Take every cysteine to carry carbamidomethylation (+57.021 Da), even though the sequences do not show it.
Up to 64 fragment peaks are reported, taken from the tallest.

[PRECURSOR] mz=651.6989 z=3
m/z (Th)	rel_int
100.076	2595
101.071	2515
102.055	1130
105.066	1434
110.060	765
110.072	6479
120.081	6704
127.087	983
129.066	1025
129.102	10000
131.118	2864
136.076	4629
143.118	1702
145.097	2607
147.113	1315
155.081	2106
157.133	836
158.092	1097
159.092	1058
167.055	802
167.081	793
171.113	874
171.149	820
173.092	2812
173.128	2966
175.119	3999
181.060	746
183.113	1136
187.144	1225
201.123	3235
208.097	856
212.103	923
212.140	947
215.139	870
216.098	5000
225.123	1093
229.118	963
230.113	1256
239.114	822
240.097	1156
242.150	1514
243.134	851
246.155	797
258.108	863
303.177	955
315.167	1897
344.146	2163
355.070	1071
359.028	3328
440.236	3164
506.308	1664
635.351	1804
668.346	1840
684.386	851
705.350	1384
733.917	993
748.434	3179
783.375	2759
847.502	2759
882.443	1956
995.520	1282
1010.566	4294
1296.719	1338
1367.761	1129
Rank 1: ATSQVVAGTKYVIEFIAR
Est. probability: 99%
Next best: none in contention
Modifications: none
Error: +0.9 ppm
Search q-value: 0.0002
Measured neutral mass: 1952.075 Da
Order not shown by the fragments: A1-T2, S3-V5, G8-K10, F15-I16
Annotated peaks: imm Q 101.071; imm E 102.055; imm F 120.081; imm Y 136.076; a2 145.097; b2-H2O 155.081; y1-NH3 158.092; b2 173.092; y1 175.119; int. AGT-H2O 212.103; int. AGT 230.113; y2 246.155; int. SQV 315.167; y4 506.308; y5 635.351; y12 2+ 684.386; y13 2+ 733.917; y6 748.434; y7 847.502; y8 1010.566; y11 1296.719; y12 1367.761

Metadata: The biological source of the sample is Rattus norvegicus. Sample details: method: nanoLC-MS/MS, data-dependent acquisition, label-free. Proteins were cut into peptides with trypsin.